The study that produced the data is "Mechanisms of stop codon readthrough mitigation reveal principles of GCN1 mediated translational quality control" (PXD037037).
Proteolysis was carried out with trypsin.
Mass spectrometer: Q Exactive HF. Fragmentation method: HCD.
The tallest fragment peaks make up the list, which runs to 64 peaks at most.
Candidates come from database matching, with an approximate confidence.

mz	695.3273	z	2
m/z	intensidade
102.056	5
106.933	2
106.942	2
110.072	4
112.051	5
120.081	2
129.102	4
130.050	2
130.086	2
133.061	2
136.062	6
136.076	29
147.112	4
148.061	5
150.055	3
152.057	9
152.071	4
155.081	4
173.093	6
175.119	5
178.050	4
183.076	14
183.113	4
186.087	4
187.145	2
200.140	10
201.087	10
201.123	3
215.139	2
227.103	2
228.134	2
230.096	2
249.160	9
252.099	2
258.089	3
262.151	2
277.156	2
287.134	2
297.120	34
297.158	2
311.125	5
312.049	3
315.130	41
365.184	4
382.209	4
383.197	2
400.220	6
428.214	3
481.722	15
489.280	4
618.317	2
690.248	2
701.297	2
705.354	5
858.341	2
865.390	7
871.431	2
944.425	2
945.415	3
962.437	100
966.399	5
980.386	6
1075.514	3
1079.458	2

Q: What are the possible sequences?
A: EANIPC[Carbamidomethyl]SENLSR, very high, 99%

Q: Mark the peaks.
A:
a1	102.056
a2	173.093
y1	175.119
b2-H2O	183.076
internal LS-H2O	183.113
internal AN	186.087
internal NI-CO	200.140
b2	201.087
internal LS	201.123
internal NI	228.134
internal PC[Carbamidomethyl]-CO	230.096
internal PC[Carbamidomethyl]	258.089
y2	262.151
a3	287.134
b3-H2O	297.120
b3	315.130
a4	400.220
b4	428.214
y8++	481.722
y4	489.280
y5	618.317
internal PC[Carbamidomethyl]SENL	701.297
y6	705.354
y7	865.390
y8-H2O	944.425
y8-NH3	945.415
y8	962.437
y9	1075.514

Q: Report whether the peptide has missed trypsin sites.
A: No, none.

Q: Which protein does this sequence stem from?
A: Uridine and thymidine phosphorylase (upp-1, Q23588, Caenorhabditis elegans), residues 67 to 78.

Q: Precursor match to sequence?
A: From the calculated m/z, 695.3250, an error of +3.3 ppm follows.

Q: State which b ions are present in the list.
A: b2, b3 and b4.